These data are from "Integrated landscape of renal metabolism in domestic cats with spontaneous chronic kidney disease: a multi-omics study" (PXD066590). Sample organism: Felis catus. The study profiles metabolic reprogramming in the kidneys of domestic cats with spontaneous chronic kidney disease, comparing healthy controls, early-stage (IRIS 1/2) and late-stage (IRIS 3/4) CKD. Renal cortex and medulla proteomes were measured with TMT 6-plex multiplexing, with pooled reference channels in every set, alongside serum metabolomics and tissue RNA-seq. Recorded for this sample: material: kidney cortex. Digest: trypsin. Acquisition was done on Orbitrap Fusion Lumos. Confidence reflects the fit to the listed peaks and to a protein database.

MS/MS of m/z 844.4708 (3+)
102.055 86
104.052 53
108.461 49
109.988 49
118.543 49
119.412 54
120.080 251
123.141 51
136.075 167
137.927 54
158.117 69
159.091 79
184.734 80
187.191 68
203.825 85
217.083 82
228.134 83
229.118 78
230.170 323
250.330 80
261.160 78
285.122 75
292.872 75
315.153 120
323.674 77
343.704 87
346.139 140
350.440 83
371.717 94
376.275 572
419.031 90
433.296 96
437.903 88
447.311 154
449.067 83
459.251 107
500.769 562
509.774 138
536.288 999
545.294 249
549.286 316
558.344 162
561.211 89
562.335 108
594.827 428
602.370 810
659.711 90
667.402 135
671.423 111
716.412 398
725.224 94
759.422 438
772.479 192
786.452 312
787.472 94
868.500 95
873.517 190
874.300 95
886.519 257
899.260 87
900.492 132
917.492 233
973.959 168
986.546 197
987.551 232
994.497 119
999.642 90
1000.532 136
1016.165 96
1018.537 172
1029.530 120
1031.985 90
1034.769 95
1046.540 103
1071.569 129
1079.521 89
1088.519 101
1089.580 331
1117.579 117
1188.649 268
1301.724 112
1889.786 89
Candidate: (tmt)-QSILDMTAVLLAC(cam)GINPEK(tmt)
Estimated probability: 0.99
Other possibilities: none
PTMs: a TMT 6/10/11-plex tag on the N-terminus, carbamidomethylation on C13 and a TMT 6/10/11-plex tag on K19
Share of listed intensity explained: 36%
Cleavages seen: 14 of 18
From protein: tryptophan--tRNA ligase (WARS2, A0ABI7Z8J9)
Residues: 90-108
Species: Felis catus
Neutral mass: 2530.391 Da
Order taken from the database: Q1-I3, G14-I15, P17-E18
Annotation: 376.28 = y_1; 602.37 = y_3; 716.41 = y_4; 886.52 = y_6; 1046.54 = y_7; 1117.58 = y_8; 558.34 = b_3; 671.42 = b_4; 786.45 = b_5; 917.49 = b_6; 1018.54 = b_7; 1089.58 = b_8; 1188.65 = b_9; 1301.72 = b_10; 868.50 = y_6-H2O; 1029.53 = y_7-NH3; 1000.53 = b_7-H2O; 1071.57 = b_8-H2O; 102.06 = immonium E; 104.05 = immonium M; 230.17 = cleaved tag